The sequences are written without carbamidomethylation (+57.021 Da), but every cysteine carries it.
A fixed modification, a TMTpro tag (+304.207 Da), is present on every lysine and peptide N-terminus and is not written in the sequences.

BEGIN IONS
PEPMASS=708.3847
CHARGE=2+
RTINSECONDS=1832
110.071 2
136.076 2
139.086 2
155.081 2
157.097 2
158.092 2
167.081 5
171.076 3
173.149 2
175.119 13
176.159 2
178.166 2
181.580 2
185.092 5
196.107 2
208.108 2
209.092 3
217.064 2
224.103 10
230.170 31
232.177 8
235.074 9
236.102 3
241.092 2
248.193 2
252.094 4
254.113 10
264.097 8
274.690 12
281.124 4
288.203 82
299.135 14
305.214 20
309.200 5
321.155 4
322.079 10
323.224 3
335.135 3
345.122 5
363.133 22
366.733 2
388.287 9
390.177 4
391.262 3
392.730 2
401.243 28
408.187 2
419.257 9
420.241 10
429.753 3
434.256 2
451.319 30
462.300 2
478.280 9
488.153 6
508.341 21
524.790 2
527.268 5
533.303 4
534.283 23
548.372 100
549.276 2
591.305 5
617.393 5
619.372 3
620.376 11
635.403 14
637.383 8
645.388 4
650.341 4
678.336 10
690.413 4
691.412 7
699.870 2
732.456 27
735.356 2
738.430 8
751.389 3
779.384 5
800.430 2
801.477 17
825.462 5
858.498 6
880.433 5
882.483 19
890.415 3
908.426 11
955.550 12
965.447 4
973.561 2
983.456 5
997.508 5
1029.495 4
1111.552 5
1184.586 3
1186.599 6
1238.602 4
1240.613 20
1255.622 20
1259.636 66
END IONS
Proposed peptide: NDGSTEGK (0.99)
Monoisotopic mass: 1414.7549 Da | Bonds covered: 7 of 7 | Species: Mus musculus | Observed mass: 1414.755 Da
Peak assignments:
451.319  y1
508.341  y2
637.383  y3
738.430  y4
825.462  y5
882.483  y6
997.508  y7
419.257  b1
534.283  b2
591.305  b3
678.336  b4
779.384  b5
908.426  b6
965.447  b7
619.372  y3-18
890.415  b6-18
391.262  a1
650.341  a4
751.389  a5
880.433  a6
699.870  p-17^2+
305.214  intact tag

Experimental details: Organism: Mus musculus. Conditions of this sample: material: chondrocytes; extract: total protein (unenriched); fraction: 06. Protein cleavage by trypsin. Instrument | Orbitrap Fusion Lumos.